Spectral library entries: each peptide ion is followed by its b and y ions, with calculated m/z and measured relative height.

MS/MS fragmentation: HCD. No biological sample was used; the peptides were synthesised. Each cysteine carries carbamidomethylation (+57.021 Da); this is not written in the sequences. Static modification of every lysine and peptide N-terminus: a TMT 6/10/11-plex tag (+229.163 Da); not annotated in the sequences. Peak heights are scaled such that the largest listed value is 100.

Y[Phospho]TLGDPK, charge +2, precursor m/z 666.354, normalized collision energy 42
376.276 13 y1
473.328 100 y2
574.248 9 b2
588.355 1 y3
645.377 2 y4
687.332 5 b3
744.353 6 b4
859.380 30 b5

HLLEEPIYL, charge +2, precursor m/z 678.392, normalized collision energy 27
132.102 1 y1
295.165 48 y2
361.724 7 b4++
367.229 2 b1
426.245 16 b5++
474.771 100 b6++
480.313 4 b2
505.302 11 y4
531.313 32 b7++
593.397 6 b3
612.845 5 b8++
722.440 5 b4
851.482 18 b5
948.535 1 b6
1061.619 18 b7

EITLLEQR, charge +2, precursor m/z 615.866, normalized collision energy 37
175.119 74 y1
303.178 91 y2
359.213 62 b1
432.220 6 y3
472.297 29 b2
545.304 9 y4
573.345 65 b3
686.429 100 b4
759.436 29 y6
799.513 62 b5
872.520 44 y7
928.555 53 b6
1056.614 15 b7

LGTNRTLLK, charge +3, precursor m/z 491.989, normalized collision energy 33
376.276 100 y1
386.237 67 b5++
489.360 100 y2
703.492 33 y4